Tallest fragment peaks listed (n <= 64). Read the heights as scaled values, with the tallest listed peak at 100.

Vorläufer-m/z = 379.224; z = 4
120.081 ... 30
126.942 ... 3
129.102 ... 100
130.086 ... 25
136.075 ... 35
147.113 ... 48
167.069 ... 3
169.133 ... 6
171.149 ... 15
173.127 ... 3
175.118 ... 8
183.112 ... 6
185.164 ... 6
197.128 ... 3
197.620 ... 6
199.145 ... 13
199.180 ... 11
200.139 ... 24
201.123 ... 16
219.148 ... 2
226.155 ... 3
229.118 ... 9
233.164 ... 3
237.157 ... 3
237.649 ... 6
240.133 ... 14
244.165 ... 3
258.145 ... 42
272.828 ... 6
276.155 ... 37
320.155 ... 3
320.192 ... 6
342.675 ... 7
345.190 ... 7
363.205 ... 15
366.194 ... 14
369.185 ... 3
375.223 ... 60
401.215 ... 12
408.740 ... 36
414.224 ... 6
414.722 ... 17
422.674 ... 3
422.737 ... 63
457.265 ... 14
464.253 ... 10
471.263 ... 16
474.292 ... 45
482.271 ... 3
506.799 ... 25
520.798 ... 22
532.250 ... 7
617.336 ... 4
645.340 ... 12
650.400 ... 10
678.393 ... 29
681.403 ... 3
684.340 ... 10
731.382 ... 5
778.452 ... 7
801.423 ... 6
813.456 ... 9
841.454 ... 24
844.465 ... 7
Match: AKYPDRIPVVVEK [almost certain]
Modified residues: none
Molecular formula: C70H116N18O19
Theoretical neutral mass: 1512.8664 Da
Matched intensity: 70%
Backbone bonds with an ion: 9 of 12
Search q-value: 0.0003
Source protein: Gamma-aminobutyric acid receptor-associated protein-like 2 (Gabarapl2, A0A2B4S285)
Location: 23-35
Order not fixed by the main ion series: A1-K2, P4-R6
Peak annotations:
  147.113 y1
  276.155 y2
  375.223 y3
  474.292 y4
  237.649 y4++
  200.139 b2
  363.205 b3
  731.382 b6
  366.194 b6++
  844.465 b7
  422.737 b7++
  471.263 b8++
  520.798 b9++
  129.102 y1-H2O
  130.086 y1-NH3
  258.145 y2-H2O
  457.265 y4-NH3
  183.112 b2-NH3
  345.190 b3-H2O
  414.224 b7-NH3++
  169.133 PV-CO internal
  171.149 VV-CO internal
  197.128 PV internal
  199.145 VV internal
  201.123 VE-CO internal
  229.118 VE internal
  369.185 PDR internal
  482.271 PDRI internal
  532.250 YPDR internal
  678.393 PDRIPV internal
  136.075 imm(Y)

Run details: Sample origin: Stylophora pistillata. Recorded for this sample: material: whole body tissue; treatment: seawater pCO2 ~940 ppm; time: 62 days; medium: seawater at 28 C; method: Q Exactive HF, label-free. Digestion enzyme: trypsin. Peptides were fragmented with HCD.